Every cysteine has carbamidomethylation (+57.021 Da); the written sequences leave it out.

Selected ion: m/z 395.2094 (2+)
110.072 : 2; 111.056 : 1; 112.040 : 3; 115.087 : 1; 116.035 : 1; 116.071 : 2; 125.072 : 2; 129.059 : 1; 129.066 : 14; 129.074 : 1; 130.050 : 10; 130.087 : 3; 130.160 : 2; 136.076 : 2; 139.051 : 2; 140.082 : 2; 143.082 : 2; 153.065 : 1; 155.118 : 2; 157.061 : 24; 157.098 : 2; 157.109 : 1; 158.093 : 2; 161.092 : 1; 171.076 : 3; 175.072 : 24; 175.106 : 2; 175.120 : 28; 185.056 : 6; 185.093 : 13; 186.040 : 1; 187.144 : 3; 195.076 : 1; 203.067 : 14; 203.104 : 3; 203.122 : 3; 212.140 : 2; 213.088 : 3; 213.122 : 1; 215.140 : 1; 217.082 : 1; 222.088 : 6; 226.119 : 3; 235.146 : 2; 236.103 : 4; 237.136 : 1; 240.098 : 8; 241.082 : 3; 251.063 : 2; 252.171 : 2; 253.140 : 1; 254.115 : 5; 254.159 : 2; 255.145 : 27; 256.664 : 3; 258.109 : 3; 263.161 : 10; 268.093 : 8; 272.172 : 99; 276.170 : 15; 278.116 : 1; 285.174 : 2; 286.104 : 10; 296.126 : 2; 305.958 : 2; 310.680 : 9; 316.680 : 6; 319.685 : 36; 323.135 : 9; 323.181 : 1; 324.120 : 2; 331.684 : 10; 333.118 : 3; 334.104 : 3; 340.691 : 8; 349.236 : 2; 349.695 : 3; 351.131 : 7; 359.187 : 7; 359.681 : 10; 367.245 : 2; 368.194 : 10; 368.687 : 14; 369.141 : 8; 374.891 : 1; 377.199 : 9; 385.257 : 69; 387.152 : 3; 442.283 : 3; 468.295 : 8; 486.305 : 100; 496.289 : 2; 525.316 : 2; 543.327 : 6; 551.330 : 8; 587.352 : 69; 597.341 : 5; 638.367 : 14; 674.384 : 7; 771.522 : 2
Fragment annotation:
175.120	y1 +R
272.172	y2 +P
385.257	y3 +L
486.305	y4 +T
587.352	y5 +T
674.384	y6 +S
203.067	b2 +N(deam)S
157.109	y1-18
158.093	y1-17
254.159	y2-18
255.145	y2-17
367.245	y3-18
468.295	y4-18
235.146	y4-17^2
285.174	y5-18^2
185.056	b2-18
186.040	b2-17
286.104	b3-18
387.152	b4-18
175.072	a2
185.093	int(TT-18)
187.144	int(TL-28)
203.104	int(TT)
215.140	int(TL)
Putative peptide: N(deam)STTLPR - confident, 99%
Modified residues: deamidation on N1; Elemental formula: C32H56N10O13; Calculated mass: 788.4028 Da; Error: +1.8 ppm; Matched intensity: 57%; Bonds covered: 6 of 6; Protein: Vasodilator-stimulated phosphoprotein (VASP, P50552); Organism: Homo sapiens; Neutral mass: 788.404 Da

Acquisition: Taxonomy: Homo sapiens. Peptides were generated by digestion with trypsin. Peptides were fragmented with HCD.